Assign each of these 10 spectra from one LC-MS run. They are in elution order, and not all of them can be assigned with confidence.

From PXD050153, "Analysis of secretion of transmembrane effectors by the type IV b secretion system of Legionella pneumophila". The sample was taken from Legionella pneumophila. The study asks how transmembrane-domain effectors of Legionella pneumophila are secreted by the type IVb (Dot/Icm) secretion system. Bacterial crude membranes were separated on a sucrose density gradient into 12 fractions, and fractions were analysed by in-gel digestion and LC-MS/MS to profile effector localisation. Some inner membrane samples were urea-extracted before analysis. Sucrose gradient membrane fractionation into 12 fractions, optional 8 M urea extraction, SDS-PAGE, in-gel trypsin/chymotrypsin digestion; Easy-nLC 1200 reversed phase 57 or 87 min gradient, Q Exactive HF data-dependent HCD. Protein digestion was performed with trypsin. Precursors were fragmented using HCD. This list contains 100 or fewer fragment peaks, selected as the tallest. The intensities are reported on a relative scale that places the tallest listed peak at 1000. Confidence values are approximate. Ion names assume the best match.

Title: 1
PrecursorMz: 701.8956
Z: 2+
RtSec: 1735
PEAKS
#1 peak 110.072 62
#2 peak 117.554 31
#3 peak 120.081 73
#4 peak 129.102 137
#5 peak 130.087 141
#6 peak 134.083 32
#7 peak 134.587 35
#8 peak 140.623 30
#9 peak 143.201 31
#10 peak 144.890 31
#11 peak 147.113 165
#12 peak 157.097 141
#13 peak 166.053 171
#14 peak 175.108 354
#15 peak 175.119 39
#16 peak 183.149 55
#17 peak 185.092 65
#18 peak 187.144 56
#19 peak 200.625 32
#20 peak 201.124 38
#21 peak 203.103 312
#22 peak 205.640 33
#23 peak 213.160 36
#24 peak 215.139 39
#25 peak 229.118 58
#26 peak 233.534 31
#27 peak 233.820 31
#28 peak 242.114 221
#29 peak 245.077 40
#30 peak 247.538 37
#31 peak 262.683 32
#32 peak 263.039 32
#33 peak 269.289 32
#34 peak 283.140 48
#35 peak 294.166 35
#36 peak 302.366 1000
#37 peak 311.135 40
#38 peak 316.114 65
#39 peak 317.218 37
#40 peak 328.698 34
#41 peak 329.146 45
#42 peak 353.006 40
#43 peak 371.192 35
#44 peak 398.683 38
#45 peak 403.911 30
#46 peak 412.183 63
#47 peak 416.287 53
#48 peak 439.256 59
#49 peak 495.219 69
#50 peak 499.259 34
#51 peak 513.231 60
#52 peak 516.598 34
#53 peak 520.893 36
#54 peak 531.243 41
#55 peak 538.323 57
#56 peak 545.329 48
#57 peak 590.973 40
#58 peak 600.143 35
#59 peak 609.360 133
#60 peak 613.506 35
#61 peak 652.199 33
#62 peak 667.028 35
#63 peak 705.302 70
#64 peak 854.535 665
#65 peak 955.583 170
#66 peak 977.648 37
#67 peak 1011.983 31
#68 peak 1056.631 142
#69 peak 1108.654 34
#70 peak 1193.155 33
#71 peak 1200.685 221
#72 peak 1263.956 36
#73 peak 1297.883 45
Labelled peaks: y1 147.113; y3 317.218; y4 416.287; y5 545.329; y8 854.535; y9 955.583; y10 1056.631; y12 1200.685; b2 203.103; y1-H2O 129.102; y1-NH3 130.087; b2-H2O 185.092; b3-H2O 242.114; b4-H2O 329.146; b6-H2O 531.243; a2 175.108; int VE-CO 201.124; int LV 213.160; int VE 229.118; int PLVE 439.256; int PLVEV 538.323; int PLVEVA 609.360
Match: TTGSTTPLVEVAVK - 99%
Mods: none
Explained intensity: 50%
Bond coverage: 8 of 13
Observed mass: 1401.777 Da

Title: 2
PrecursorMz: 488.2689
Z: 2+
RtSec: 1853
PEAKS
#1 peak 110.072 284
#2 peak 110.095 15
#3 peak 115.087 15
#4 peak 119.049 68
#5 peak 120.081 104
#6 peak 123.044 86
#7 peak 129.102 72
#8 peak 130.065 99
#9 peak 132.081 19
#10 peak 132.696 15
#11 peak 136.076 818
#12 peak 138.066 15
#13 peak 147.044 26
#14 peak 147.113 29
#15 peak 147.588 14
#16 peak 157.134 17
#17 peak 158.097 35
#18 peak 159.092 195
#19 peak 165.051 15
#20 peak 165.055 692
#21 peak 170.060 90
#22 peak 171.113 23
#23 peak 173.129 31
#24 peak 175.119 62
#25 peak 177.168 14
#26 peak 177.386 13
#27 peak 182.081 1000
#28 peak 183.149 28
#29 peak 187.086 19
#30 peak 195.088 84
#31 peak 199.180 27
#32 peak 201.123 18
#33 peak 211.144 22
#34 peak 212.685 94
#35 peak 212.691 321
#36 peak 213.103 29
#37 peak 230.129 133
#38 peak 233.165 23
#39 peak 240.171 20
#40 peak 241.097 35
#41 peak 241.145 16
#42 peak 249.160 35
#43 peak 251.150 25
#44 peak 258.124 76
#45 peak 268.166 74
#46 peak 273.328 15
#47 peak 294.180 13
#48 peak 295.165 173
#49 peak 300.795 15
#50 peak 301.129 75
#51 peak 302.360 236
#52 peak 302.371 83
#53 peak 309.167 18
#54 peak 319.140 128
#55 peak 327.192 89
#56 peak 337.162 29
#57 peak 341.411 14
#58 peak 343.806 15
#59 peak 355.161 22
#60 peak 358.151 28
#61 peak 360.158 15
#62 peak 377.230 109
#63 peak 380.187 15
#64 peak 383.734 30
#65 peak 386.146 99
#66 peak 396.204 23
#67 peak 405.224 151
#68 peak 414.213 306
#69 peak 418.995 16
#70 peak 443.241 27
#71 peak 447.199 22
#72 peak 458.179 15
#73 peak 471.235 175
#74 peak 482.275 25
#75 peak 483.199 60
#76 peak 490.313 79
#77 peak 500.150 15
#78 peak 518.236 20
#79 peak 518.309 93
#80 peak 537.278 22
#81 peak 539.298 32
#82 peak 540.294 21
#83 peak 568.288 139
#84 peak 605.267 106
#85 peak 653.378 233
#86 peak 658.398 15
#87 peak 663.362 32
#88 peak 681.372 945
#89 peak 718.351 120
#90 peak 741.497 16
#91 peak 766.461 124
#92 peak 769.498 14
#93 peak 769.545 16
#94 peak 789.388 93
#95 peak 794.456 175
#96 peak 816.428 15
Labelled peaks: y1 182.081; y2 295.165; b3 414.213; b4 471.235; b5 568.288; b6 681.372; b7 794.456; b3-H2O 396.204; b6-H2O 663.362; a2 249.160; a4 443.241; a5 540.294; a6 653.378; a7 766.461; int PI-CO 183.149; int HG 195.088; int PI 211.144; int GPI 268.166; int YH 301.129; int YHG 358.151; int HGPI 405.224; imm(H) 110.072; imm(Y) 136.076
Match: IYHGPIIY - 95%
Mods: none
Explained intensity: 53%
Bond coverage: 5 of 7
Observed mass: 974.523 Da

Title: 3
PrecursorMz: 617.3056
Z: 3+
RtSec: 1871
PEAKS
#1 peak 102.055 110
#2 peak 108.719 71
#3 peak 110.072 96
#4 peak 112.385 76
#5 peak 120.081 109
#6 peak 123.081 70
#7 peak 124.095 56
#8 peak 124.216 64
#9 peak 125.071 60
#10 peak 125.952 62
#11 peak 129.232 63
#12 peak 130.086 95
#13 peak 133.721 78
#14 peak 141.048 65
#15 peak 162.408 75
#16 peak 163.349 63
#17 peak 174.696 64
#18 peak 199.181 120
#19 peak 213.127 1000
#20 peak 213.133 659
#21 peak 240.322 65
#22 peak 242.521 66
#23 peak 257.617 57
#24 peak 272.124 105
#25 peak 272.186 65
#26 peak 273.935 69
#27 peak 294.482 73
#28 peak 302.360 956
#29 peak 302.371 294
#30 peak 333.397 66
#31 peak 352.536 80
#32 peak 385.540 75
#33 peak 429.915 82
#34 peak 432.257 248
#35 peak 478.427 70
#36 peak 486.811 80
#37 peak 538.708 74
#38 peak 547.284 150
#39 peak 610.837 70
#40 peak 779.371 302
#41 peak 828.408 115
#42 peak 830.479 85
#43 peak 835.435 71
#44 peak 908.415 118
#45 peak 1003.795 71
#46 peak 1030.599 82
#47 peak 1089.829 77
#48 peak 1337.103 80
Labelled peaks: y4 432.257; y5 547.284; y7 779.371; y8 908.415; b7 828.408; imm(E) 102.055
Match: VDDKQELLETMDVGTR isolated at M+1 - 90%
Mods: none
Explained intensity: 15%
Bond coverage: 5 of 15
Observed mass: 1848.895 Da (M+1 peak)

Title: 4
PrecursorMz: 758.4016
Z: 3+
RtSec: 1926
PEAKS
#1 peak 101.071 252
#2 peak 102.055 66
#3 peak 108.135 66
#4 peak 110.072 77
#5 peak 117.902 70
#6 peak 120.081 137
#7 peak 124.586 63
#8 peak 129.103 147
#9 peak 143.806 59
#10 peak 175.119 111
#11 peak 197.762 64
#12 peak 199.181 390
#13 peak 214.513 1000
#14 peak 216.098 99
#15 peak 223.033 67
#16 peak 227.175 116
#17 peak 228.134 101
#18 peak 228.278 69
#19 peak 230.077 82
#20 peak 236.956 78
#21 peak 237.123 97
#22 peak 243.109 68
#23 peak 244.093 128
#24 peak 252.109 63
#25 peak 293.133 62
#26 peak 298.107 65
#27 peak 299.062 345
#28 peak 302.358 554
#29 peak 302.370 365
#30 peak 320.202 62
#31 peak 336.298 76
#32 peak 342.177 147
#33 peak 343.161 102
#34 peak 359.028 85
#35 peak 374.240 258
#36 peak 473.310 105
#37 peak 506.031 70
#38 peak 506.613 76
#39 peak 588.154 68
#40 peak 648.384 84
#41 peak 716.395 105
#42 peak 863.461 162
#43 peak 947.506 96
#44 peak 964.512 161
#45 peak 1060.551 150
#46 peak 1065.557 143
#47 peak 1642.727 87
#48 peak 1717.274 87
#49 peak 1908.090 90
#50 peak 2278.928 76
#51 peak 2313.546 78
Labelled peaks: y3 374.240; y4 473.310; y6 716.395; y7 863.461; y8 964.512; y9 1065.557; b2 227.175; b9 947.506; y1-H2O 129.103; a2 199.181; int NEV 343.161; imm(Q) 101.071; imm(E) 102.055; imm(H) 110.072; imm(F) 120.081
Match: LLQAQHNAAM[Oxidation]LTTFNEVNLK isolated at M+1 - 90%
Mods: oxidation on M10
Explained intensity: 32%
Bond coverage: 8 of 19
Observed mass: 2272.183 Da (M+1 peak)

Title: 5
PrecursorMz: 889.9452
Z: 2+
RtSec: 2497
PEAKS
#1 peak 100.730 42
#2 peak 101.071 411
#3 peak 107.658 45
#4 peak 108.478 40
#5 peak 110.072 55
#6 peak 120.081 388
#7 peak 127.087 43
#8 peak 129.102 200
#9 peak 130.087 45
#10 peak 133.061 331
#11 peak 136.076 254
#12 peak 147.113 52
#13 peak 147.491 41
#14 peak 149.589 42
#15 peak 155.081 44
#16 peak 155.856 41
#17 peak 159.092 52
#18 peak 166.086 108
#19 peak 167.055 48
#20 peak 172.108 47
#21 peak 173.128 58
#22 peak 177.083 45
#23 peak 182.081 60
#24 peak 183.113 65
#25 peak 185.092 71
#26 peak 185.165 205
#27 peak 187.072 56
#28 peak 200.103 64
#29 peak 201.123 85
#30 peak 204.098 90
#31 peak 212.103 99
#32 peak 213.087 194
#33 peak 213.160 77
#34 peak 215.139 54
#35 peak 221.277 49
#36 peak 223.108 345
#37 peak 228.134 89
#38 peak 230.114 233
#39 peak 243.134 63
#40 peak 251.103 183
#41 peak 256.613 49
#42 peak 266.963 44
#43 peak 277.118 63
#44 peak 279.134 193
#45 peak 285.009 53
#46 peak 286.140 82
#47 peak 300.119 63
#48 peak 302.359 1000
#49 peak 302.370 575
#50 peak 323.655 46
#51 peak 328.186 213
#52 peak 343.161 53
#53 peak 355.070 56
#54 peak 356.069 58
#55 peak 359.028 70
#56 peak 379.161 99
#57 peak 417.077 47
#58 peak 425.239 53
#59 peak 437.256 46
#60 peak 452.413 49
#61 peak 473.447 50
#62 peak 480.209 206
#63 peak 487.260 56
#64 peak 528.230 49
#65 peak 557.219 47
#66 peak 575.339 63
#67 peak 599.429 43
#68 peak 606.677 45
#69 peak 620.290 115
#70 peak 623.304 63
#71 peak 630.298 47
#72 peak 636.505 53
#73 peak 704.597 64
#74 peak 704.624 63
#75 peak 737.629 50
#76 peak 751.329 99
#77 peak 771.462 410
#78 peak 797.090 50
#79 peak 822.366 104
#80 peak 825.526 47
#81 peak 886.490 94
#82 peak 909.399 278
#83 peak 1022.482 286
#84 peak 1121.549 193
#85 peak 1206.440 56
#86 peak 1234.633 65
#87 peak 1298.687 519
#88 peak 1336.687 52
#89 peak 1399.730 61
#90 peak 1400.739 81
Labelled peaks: -
Match: unidentified
Observed mass: 1777.876 Da

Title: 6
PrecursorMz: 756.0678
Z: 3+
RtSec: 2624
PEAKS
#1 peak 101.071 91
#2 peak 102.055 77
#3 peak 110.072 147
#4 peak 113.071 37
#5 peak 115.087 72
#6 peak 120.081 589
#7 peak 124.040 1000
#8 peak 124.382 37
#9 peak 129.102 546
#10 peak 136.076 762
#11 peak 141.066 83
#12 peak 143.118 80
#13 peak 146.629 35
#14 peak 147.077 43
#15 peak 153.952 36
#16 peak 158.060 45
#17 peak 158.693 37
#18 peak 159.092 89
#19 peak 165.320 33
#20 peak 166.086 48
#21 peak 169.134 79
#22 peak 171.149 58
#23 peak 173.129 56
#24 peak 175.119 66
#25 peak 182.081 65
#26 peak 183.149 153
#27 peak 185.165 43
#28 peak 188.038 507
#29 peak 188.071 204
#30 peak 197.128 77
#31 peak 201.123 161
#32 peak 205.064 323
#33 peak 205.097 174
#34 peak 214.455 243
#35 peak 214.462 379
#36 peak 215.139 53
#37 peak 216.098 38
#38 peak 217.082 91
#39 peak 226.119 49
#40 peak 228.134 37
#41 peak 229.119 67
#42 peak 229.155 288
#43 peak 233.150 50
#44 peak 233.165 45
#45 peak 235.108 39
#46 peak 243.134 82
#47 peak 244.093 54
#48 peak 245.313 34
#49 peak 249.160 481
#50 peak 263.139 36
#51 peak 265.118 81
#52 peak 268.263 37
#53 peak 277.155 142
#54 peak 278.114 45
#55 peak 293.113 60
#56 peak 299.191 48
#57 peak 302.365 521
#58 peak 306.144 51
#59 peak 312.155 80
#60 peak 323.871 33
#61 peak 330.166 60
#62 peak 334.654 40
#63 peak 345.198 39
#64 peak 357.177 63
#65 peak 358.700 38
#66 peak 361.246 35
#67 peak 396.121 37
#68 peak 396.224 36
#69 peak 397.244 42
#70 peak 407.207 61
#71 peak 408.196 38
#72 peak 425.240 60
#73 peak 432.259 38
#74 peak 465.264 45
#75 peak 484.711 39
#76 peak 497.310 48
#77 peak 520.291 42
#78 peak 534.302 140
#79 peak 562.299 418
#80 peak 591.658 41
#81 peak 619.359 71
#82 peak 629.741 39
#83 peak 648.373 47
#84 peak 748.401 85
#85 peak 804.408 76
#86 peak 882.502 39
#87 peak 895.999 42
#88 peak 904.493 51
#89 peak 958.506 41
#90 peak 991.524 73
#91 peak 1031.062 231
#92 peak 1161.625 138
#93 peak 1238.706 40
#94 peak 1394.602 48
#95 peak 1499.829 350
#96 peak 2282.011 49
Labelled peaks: y1 175.119; y3 407.207; y4 520.291; y5 619.359; y6 748.401; y8 904.493; y9 991.524; y11 1161.625; y14 1499.829; y19²⁺ 1031.062; b2 205.064; b2-CH4SO 141.066; imm(Q) 101.071; imm(E) 102.055; imm(H) 110.072
Match: GM[Oxidation]PVDLHPQLGLSGVEVIMTR isolated at M+1 - 90%
Mods: oxidation on M2
Explained intensity: 16%
Bond coverage: 10 of 20
Observed mass: 2265.182 Da (M+1 peak)

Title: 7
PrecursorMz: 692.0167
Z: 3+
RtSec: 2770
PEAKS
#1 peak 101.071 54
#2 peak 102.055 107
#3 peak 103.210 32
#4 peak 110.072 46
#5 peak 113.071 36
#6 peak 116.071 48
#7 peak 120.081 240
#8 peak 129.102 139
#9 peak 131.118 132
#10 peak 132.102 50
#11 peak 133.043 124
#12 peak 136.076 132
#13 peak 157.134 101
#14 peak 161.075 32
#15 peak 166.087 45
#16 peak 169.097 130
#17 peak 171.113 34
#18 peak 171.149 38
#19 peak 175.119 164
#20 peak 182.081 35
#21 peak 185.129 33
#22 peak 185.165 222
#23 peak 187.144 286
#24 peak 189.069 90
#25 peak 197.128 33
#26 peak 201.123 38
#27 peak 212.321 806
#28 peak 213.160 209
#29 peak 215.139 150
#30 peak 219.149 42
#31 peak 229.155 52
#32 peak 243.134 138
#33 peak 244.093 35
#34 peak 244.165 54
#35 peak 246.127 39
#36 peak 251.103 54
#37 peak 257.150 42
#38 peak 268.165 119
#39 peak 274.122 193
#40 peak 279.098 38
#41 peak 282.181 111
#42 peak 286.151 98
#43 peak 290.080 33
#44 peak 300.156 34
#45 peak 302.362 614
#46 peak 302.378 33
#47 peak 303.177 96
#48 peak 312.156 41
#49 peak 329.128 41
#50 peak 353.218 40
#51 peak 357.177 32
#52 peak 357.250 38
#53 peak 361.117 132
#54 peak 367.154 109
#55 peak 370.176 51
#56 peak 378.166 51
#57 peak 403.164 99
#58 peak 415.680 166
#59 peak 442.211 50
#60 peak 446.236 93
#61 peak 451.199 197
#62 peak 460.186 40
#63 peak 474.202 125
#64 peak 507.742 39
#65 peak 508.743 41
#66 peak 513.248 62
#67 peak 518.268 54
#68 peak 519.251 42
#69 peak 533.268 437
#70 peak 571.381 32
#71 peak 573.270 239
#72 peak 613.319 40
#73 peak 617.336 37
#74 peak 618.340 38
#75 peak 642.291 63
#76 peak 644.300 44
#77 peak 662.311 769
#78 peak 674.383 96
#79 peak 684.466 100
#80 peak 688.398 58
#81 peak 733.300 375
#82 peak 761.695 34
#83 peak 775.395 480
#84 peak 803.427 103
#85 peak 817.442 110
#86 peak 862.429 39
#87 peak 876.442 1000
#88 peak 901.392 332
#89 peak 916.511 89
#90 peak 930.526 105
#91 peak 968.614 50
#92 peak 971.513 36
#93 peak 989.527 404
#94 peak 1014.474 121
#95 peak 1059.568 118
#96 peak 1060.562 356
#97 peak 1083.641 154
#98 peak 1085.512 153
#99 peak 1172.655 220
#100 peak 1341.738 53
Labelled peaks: y1 175.119; y2 303.177; y3 446.236; y4 533.268; y5 662.311; y6 775.395; y7 876.442; y8 989.527; y9 1060.562; y12 1341.738; b2 274.122; b3 403.164; b4 474.202; b5 573.270; b6 733.300; b8 901.392; b9 1014.474; b10 1085.512; y2-NH3 286.151; y5-H2O 644.300; y8-H2O 971.513; a2 246.127; int AL-CO 157.134; int PA 169.097; int AV 171.113; int AL 185.129; int IT-CO 187.144; int IT-H2O 197.128; int IT 215.139; int IE 243.134; int PAL 282.181; int C[Carbamidomethyl]E 290.080; int EAV 300.156; int C[Carbamidomethyl]PA 329.128; int PALA 353.218; int C[Carbamidomethyl]EA 361.117; int C[Carbamidomethyl]PAL 442.211; int C[Carbamidomethyl]EAV 460.186; imm(Q) 101.071; imm(E) 102.055; imm(C(cam)) 133.043
Match: LC[Carbamidomethyl]EAVC[Carbamidomethyl]PALAITIESE[Methyl]QR - 90%
Mods: carbamidomethylation on C2, carbamidomethylation on C6 and methylation on E16
Explained intensity: 56%
Bond coverage: 15 of 17
Observed mass: 2073.028 Da

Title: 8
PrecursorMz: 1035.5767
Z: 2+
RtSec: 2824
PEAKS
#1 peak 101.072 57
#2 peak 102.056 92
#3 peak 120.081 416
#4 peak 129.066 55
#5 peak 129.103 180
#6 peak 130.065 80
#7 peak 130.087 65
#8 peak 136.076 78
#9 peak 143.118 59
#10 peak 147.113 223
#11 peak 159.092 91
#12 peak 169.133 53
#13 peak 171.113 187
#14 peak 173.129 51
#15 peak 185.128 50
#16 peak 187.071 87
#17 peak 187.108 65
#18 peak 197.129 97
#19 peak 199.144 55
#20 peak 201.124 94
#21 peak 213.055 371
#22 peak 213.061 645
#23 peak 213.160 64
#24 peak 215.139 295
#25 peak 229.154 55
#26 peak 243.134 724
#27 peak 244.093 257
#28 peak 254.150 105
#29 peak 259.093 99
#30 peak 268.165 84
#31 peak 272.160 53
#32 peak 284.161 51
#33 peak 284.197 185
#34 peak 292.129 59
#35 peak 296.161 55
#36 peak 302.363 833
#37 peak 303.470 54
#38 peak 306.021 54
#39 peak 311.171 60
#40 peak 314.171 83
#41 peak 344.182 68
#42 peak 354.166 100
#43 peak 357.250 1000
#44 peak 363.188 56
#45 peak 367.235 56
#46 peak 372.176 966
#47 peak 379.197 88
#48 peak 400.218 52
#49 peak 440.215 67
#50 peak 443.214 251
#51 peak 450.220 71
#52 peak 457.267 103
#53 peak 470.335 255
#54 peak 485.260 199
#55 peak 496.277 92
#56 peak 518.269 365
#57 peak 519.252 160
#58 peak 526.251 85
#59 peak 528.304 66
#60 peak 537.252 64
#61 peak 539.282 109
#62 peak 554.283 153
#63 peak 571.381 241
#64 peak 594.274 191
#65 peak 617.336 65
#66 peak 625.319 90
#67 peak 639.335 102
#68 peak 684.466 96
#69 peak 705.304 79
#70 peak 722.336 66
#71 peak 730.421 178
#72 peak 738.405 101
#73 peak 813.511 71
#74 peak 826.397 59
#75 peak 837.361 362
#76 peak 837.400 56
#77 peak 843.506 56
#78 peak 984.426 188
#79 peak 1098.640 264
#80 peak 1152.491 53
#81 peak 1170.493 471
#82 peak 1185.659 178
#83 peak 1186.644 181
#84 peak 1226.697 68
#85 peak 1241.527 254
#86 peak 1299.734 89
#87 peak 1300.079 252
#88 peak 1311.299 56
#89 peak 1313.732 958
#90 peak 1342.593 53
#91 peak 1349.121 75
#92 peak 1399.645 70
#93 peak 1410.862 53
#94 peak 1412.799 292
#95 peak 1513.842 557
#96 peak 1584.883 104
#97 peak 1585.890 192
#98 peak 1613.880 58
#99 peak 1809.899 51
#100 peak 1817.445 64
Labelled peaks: y1 147.113; y3 357.250; y4 470.335; y5 571.381; y6 684.466; y7 813.511; y10 1098.640; y11 1226.697; y12 1313.732; y13 1412.799; y14 1513.842; y15 1584.883; b2 243.134; b3 372.176; b4 485.260; y1-H2O 129.103; y1-NH3 130.087; b3-H2O 354.166; b6-H2O 639.335; b7-H2O 738.405; a2 215.139; a3 344.182; a4 457.267; int ATV-H2O 254.150; int ATV 272.160; int EIA-H2O 296.161; int EIA 314.171; int EEIA 443.214; imm(Q) 101.072; imm(E) 102.056; y15 iso1 1585.890
Match: LEEIATVSQGDIEITLPLK isolated at M+1 - 99%
Mods: none
Explained intensity: 46%
Bond coverage: 14 of 18
Observed mass: 2069.139 Da (M+1 peak)

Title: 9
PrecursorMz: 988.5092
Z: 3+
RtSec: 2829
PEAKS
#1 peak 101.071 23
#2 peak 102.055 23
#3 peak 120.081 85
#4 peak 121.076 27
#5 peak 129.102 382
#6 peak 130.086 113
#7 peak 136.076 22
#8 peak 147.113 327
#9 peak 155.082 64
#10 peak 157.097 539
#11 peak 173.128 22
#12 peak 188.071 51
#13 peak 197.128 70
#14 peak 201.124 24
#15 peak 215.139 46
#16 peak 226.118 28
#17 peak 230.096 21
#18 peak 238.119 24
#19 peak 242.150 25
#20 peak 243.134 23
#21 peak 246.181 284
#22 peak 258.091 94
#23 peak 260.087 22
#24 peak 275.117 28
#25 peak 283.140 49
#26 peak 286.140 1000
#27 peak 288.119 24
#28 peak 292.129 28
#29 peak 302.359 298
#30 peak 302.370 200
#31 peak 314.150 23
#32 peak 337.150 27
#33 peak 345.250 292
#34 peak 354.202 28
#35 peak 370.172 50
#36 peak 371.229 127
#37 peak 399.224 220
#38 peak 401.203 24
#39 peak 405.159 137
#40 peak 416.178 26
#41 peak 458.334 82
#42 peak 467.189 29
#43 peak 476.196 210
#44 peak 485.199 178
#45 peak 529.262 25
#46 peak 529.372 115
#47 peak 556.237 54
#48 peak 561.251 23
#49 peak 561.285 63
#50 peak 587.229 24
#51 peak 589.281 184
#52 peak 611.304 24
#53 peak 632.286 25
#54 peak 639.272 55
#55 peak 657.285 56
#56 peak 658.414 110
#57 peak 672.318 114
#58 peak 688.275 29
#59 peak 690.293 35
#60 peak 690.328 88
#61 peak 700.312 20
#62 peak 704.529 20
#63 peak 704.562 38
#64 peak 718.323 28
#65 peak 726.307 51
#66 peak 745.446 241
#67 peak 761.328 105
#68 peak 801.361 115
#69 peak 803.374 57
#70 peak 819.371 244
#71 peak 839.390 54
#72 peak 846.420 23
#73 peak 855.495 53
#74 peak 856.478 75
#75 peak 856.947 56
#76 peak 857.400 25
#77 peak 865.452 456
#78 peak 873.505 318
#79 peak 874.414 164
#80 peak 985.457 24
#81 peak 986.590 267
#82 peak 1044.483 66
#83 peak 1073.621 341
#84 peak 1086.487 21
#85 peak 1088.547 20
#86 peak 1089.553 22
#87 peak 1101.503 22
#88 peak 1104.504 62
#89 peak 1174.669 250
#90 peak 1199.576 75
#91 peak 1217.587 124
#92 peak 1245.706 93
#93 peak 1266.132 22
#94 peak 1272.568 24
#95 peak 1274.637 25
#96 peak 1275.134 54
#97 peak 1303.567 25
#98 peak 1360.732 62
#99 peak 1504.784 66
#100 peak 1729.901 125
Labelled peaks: y1 147.113; b2 157.097; b3 286.140; b4 399.224; b7 803.374; b8 874.414; b10 1088.547; b11 1217.587; y1-NH3 130.086; y7-H2O²⁺ 371.229; b11-H2O 1199.576; a2 129.102; a8 846.420; int PGA 226.118; int GSD 260.087; int PGAG 283.140; int DAT 288.119; int PGAGS 370.172; int SEAI 401.203; int PC[Carbamidomethyl]F 405.159; int QSEA 416.178; int PC[Carbamidomethyl]FA 476.196; int PGAGSD 485.199; int PC[Carbamidomethyl]FAL 589.281; int PC[Carbamidomethyl]FALT 690.328; imm(Q) 101.071; imm(E) 102.055; imm(F) 120.081; b10 iso1 1089.553
Match: GVEIPC[Carbamidomethyl]FALTEPGAGSDATSIQSEAIVLK isolated at M+3 - 60%
Observed mass: 2962.506 Da (M+3 peak)

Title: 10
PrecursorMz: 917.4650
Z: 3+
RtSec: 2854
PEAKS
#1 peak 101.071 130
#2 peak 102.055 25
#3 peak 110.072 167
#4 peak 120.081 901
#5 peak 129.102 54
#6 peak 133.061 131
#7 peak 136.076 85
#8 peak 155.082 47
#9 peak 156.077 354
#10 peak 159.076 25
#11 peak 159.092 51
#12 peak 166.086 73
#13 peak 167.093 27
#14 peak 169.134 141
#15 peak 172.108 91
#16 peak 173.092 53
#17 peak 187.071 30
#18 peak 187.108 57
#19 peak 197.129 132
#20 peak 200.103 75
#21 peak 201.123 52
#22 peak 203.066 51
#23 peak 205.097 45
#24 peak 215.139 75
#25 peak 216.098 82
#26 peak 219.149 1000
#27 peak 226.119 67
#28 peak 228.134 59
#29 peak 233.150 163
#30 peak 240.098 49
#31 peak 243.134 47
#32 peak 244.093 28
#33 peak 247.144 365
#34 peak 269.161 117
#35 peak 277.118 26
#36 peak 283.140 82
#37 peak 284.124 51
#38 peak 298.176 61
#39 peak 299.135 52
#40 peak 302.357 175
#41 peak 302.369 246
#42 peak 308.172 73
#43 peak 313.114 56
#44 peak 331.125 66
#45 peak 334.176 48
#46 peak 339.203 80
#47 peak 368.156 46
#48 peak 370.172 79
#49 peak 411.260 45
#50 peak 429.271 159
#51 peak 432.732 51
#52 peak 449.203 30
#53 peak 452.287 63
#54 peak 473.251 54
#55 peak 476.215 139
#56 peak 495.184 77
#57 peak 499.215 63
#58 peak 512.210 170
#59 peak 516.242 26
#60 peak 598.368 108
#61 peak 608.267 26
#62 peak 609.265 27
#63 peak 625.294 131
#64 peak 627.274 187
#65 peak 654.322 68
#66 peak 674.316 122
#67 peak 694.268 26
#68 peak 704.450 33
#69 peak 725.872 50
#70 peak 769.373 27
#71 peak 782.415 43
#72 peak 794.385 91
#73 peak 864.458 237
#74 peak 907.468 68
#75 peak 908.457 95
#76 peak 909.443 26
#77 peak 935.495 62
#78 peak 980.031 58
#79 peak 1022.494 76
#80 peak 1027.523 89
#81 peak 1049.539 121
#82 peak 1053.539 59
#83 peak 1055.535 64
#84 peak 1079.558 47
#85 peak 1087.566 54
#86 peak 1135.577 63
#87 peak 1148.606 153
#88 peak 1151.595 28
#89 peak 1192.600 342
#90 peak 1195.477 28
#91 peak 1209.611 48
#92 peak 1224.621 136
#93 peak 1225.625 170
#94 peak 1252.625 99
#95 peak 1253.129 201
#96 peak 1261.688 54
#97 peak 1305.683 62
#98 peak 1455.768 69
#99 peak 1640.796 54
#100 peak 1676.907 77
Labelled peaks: y1 156.077; y2 269.161; y5 654.322; y7 864.458; y7²⁺ 432.732; y8 935.495; y9 1049.539; y10 1148.606; y11 1261.688; y13 1455.768; y19²⁺ 1087.566; y20²⁺ 1151.595; y22²⁺ 1252.625; b2 247.144; b3 334.176; b4 449.203; b16²⁺ 908.457; a2 219.149; int NAP 283.140; int IGH 308.172; int SDQ-H2O 313.114; int SDQ 331.125; imm(Q) 101.071; imm(E) 102.055; imm(H) 110.072; imm(F) 120.081; y22²⁺ iso1 1253.129
Match: FVSDQSEFIEIGHIVNAPIEQQLH - 99%
Mods: none
Explained intensity: 45%
Bond coverage: 13 of 23
Observed mass: 2749.373 Da